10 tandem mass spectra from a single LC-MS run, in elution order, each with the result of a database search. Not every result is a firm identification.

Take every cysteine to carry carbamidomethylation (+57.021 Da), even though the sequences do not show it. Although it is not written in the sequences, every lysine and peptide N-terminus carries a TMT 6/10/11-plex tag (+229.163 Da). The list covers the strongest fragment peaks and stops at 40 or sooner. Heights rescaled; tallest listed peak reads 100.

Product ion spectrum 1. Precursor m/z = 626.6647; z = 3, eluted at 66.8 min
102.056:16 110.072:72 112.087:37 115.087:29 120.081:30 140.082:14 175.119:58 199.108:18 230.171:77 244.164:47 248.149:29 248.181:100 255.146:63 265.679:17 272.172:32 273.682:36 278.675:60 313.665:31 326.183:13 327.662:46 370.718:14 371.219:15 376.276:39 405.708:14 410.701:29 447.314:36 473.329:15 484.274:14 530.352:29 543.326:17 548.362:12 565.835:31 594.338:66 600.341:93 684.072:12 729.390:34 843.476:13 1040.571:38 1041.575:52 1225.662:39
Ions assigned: 175.119 is y1 | 272.172 is y2 | 543.326 is y5 | 729.390 is y7 | 1040.571 is y10 | 244.164 is b2++ | 327.662 is b3++ | 255.146 is y2-NH3 | 326.183 is y3-NH3 | 278.675 is b3-H3PO4++ | 370.718 is b5-H3PO4++ | 410.701 is b5-H2O++ | 102.056 is imm E | 112.087 is imm R-NH3 | 230.171 is tag ion
Hits: {"TRS[Phospho]PSPTLGESLAPR": "firm"}
Intensity explained: 40%
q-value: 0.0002
Residues the ladder does not order: T1-R2, P4-S5, P6-L8, G9-E10, S11-A13

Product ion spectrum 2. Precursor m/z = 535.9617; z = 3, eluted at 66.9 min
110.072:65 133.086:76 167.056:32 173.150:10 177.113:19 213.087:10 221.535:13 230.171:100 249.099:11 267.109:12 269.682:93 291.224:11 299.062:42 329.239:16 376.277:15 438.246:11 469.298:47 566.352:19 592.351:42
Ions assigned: 376.277 is y1 | 592.351 is y3 | 329.239 is b1 | 469.298 is b3-H3PO4 | 566.352 is b4-H3PO4 | 230.171 is tag ion
Hits: {"VAS[Phospho]PPPGVSEK": "firm"}
Intensity explained: 37%
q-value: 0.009
Residues the ladder does not order: A2-V8, S9-E10

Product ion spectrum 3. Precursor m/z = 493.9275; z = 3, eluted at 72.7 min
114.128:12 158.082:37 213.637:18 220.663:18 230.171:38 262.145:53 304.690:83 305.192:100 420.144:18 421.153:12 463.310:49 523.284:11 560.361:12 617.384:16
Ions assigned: 463.310 is y2 | 560.361 is y3 | 617.384 is y4 | 523.284 is b3-H3PO4 | 262.145 is b3-H3PO4++ | 230.171 is tag ion
Hits: {"S[Phospho]HSLEGPSK": "fair", "SHS[Phospho]LEGPSK": "speculative"}
The fragments leave the site open.

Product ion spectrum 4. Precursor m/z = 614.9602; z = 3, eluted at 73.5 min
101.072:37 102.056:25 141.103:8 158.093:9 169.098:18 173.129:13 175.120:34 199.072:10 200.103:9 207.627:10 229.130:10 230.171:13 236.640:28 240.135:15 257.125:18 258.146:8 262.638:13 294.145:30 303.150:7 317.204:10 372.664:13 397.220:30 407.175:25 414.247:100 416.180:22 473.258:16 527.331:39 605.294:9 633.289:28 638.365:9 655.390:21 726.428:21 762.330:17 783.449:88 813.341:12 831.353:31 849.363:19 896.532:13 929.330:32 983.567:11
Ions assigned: 175.120 is y1 | 414.247 is y4 | 207.627 is y4++ | 527.331 is y5 | 655.390 is y6 | 726.428 is y7 | 783.449 is y8 | 896.532 is y9 | 983.567 is y10 | 317.204 is b1 | 158.093 is y1-NH3 | 229.130 is y2-NH3 | 397.220 is y4-NH3 | 638.365 is y6-NH3 | 473.258 is b3-H3PO4 | 633.289 is b4-H3PO4 | 762.330 is b5-H3PO4 | 849.363 is b6-H3PO4 | 929.330 is b6-H2O | 141.103 is int. PA-CO | 169.098 is int. PA | 200.103 is int. AQ | 240.135 is int. PAA | 257.125 is int. GAQ | 258.146 is int. SLG | 101.072 is imm Q | 102.056 is imm E | 230.171 is tag ion
Hits: {"SSS[Phospho]CESLGAQLPAAR": "tentative", "SS[Phospho]SCESLGAQLPAAR": "tentative"}
The fragments leave the site open.

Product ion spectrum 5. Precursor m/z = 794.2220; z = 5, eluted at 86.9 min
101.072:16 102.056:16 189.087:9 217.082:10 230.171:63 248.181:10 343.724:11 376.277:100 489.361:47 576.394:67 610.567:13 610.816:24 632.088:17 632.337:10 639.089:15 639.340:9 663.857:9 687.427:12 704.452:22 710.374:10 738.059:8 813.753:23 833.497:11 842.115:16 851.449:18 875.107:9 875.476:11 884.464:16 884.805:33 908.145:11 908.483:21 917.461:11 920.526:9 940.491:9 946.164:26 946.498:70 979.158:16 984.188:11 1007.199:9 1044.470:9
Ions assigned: 376.277 is y1 | 489.361 is y2 | 576.394 is y3 | 704.452 is y4 | 833.497 is y5 | 920.526 is y6 | 687.427 is y4-NH3 | 343.724 is y4-H2O++ | 1044.470 is b8-H3PO4 | 101.072 is imm Q | 102.056 is imm E | 230.171 is tag ion
Hits: {"VES[Phospho]EESGDEEGKKHGGGGIVANLSEQSLK": "tentative", "VESEES[Phospho]GDEEGKKHGGGGIVANLSEQSLK": "tentative"}
The fragments leave the site open.

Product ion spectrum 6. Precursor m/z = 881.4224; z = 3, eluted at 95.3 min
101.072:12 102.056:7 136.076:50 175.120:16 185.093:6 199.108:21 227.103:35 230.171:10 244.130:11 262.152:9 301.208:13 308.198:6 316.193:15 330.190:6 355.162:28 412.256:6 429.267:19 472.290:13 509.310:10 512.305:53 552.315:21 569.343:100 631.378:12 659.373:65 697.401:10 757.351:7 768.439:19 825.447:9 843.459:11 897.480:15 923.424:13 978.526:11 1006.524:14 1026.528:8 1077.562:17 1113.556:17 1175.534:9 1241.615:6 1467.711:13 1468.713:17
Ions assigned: 175.120 is y1 | 262.152 is y2 | 472.290 is y4 | 569.343 is y5 | 697.401 is y6 | 768.439 is y7 | 897.480 is y8 | 1026.528 is y9 | 1113.556 is y10 | 1241.615 is y11 | 1467.711 is y13 | 301.208 is b1 | 429.267 is b2 | 757.351 is b4 | 1175.534 is b8 | 552.315 is y5-NH3 | 512.305 is b3-H3PO4 | 659.373 is b4-H3PO4 | 843.459 is b6-H3PO4 | 923.424 is b6-H2O | 1006.524 is b7-H3PO4 | 1077.562 is b8-H3PO4 | 185.093 is int. PS | 199.108 is int. PE-CO | 227.103 is int. PE | 308.198 is int. PPL | 355.162 is int. PEQ | 101.072 is imm Q | 102.056 is imm E | 136.076 is imm Y | 230.171 is tag ion | 1468.713 is y13 isotope
Hits: {"AQT[Phospho]FPSYAPEQSEEAQPPLSR": "firm"}
Intensity explained: 89%
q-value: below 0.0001
Residues the ladder does not order: T3-F4, P5-A8, P9-E10, P18-L19

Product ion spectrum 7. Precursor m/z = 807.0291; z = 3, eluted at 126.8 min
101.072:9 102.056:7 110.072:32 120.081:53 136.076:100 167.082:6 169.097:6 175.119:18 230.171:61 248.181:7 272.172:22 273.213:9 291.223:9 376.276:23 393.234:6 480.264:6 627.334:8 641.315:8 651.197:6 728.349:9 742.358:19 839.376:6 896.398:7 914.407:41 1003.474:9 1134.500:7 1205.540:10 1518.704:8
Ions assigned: 175.119 is y1 | 272.172 is y2 | 393.234 is b1 | 480.264 is b2 | 627.334 is b3 | 742.358 is b4 | 914.407 is b6 | 1134.500 is b8 | 1205.540 is b9 | 641.315 is y5-H3PO4 | 728.349 is y6-H3PO4 | 1003.474 is y8-H3PO4 | 896.398 is b6-H2O | 101.072 is imm Q | 110.072 is imm H | 120.081 is imm F | 136.076 is imm Y | 230.171 is tag ion
Hits: {"YSFDGDYGALFQSHS[Phospho]YPR": "good", "YSFDGDYGALFQS[Phospho]HSYPR": "speculative"}
The fragments leave the site open.
Intensity explained: 83%
Residues the ladder does not order: G5-D6, Y7-G8, L10-Y16

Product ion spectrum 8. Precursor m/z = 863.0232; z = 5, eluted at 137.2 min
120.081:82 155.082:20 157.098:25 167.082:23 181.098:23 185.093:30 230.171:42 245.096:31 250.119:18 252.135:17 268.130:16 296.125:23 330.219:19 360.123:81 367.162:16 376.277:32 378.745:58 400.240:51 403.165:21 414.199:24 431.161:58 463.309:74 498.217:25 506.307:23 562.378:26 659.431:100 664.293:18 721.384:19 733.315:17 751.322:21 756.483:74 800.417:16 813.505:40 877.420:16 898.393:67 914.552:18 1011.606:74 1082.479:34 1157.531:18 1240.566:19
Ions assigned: 376.277 is y1 | 463.309 is y2 | 562.378 is y3 | 659.431 is y4 | 330.219 is y4++ | 756.483 is y5 | 378.745 is y5++ | 813.505 is y6 | 914.552 is y7 | 1011.606 is y8 | 506.307 is y8++ | 721.384 is y12++ | 498.217 is b2 | 400.240 is b2-H3PO4 | 664.293 is b4-H2O | 751.322 is b5-H2O | 898.393 is b6-H2O | 1082.479 is b8-H2O | 155.082 is int. PG | 157.098 is int. PS-CO | 167.082 is int. PS-H2O | 185.093 is int. PS | 245.096 is int. PM[Oxidation] | 252.135 is int. PPG | 360.123 is int. PM[Oxidation]D | 414.199 is int. PSTQ | 431.161 is int. PM[Oxidation]DA | 120.081 is imm F | 230.171 is tag ion
Hits: {"TS[Phospho]PSSFPSPSTQPPGPSWTATFDTVPM[Oxidation]DAPTGPPVSK": "fair", "T[Phospho]SPSSFPSPSTQPPGPSWTATFDTVPM[Oxidation]DAPTGPPVSK": "speculative"}
The fragments leave the site open.

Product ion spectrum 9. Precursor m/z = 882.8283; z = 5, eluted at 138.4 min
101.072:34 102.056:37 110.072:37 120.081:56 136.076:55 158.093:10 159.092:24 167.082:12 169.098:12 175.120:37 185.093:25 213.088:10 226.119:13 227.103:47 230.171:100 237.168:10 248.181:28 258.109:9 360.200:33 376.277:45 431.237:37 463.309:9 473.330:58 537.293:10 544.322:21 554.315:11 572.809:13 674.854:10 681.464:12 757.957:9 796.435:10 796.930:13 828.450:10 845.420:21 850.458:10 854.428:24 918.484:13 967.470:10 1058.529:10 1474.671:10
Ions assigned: 175.120 is y1 | 360.200 is y3 | 431.237 is y4 | 544.322 is y5 | 1058.529 is y9 | 1474.671 is y13 | 674.854 is b9++ | 854.428 is b13++ | 967.470 is b15++ | 158.093 is y1-NH3 | 681.464 is b4-H3PO4 | 537.293 is b7-H2O++ | 572.809 is b8-H2O++ | 845.420 is b13-H2O++ | 918.484 is b15-H3PO4++ | 101.072 is imm Q | 102.056 is imm E | 136.076 is imm Y | 159.092 is imm W | 230.171 is tag ion
Hits: {"RLS[Phospho]LPNTAWGSQSPEVASYGGGAAVGLATEDEEQQLAANR": "speculative", "RLSLPNTAWGSQS[Phospho]PEVASYGGGAAVGLATEDEEQQLAANR": "speculative", "RLSLPNT[Phospho]AWGSQSPEVASYGGGAAVGLATEDEEQQLAANR": "speculative", "RLSLPNTAWGS[Phospho]QSPEVASYGGGAAVGLATEDEEQQLAANR": "speculative"}
The fragments leave the site open.

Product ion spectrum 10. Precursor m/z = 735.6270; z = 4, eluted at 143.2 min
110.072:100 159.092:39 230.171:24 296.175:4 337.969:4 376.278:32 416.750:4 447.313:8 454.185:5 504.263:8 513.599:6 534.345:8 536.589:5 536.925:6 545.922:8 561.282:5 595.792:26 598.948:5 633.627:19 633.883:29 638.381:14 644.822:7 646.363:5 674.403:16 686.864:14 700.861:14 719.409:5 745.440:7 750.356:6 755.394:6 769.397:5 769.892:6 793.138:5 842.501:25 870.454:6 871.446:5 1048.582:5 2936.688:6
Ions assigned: 376.278 is y1 | 447.313 is y2 | 534.345 is y3 | 646.363 is b4 | 870.454 is b6 | 504.263 is b7++ | 561.282 is b9++ | 545.922 is b13+++ | 674.403 is y5-CH4SO | 745.440 is y6-CH4SO | 842.501 is y7-CH4SO | 595.792 is b10-H3PO4++ | 700.861 is b12-H3PO4++ | 769.397 is b13-H3PO4++ | 110.072 is imm H | 159.092 is imm W | 230.171 is tag ion | 769.892 is b13-H3PO4++ isotope
Hits: {"LSSESHHGGS[Phospho]PIHWVLPAGM[Oxidation]SAK": "good"}
Intensity explained: 68%
Residues the ladder does not order: L1-E4, S5-H6, S10-H13, W14-M20

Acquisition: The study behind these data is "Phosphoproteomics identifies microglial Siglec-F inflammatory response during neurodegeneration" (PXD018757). The specimen is from Mus musculus. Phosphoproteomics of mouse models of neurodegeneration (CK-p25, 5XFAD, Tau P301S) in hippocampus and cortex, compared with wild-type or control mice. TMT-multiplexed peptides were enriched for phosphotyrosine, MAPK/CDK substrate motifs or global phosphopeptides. The sample: method: TMT labelled, phosphopeptide enrichment, LC-MS/MS. The protein sample was treated with trypsin for digestion. Precursor fragmentation: HCD.